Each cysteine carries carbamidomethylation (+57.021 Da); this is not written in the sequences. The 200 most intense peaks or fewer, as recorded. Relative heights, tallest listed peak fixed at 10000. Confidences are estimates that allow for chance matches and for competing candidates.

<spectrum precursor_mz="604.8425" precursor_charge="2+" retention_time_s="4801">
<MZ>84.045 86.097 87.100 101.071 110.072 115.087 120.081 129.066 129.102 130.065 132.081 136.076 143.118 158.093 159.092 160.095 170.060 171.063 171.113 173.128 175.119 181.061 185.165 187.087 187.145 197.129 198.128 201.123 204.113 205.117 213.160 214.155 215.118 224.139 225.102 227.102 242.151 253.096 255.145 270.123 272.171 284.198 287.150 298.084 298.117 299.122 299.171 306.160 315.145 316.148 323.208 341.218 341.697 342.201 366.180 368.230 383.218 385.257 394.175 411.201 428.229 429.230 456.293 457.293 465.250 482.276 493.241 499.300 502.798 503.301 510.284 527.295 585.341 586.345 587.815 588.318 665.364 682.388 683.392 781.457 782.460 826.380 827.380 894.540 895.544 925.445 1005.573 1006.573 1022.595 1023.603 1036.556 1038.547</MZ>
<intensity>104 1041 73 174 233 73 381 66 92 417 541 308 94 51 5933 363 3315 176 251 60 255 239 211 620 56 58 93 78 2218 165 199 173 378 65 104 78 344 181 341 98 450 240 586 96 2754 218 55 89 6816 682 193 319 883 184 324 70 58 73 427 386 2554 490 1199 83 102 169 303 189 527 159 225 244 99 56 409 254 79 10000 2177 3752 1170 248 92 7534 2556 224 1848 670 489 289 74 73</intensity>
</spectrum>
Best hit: WQIVPEALPR, 0.99
Modified residues: none; Formula: C57H89N15O14; Theoretical neutral mass: 1207.6713 Da; Precursor mass error: -0.7 ppm; Intensity explained: 81%; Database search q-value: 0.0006; From protein: VOC family protein (F7D13_05320, A0ABX6EFB5); Position in protein: 119-128
Annotation:
y6 682.388
y8 894.540
b2 315.145
W immonium 159.092
y7 781.457
b2-NH3 298.117
y8 isotope 895.544
b3 428.229
y6 isotope 683.392
y9-NH3 1005.573
y4 456.293
y7 isotope 782.460
L/I immonium 86.097
y6++ 341.697
b2 isotope 316.148
y9-NH3 isotope 1006.573
a2 287.150
y9-H2O++ 502.798
b3 isotope 429.230
y9 1022.595
y2 272.171
b3-NH3 411.201
W immonium isotope 160.095
int QI 242.151
y2-NH3 255.145
int QIV 341.218
y9 isotope 1023.603
y1 175.119
b4 527.295
b2-NH3 isotope 299.122
int IV-CO 185.165
int IV 213.160
a4 499.300
y6++ isotope 342.201
Q immonium 101.071
int QI-CO 214.155
y9-H2O++ isotope 503.301
E-H2O immonium 84.045
y5 585.341
y4 isotope 457.293
y6-NH3 665.364
int PE 227.102
y3 385.257
L/I immonium isotope 87.100
y3-NH3 368.230
int VP 197.129
y5 isotope 586.345
y1-NH3 158.093

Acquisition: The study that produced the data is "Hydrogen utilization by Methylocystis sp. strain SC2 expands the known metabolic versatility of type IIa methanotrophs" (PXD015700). Sample source (organism): Methylocystis hydrogenophila. Recorded for this sample: strain: SC2; material: cells. For digestion, trypsin was used. MS used: Q Exactive.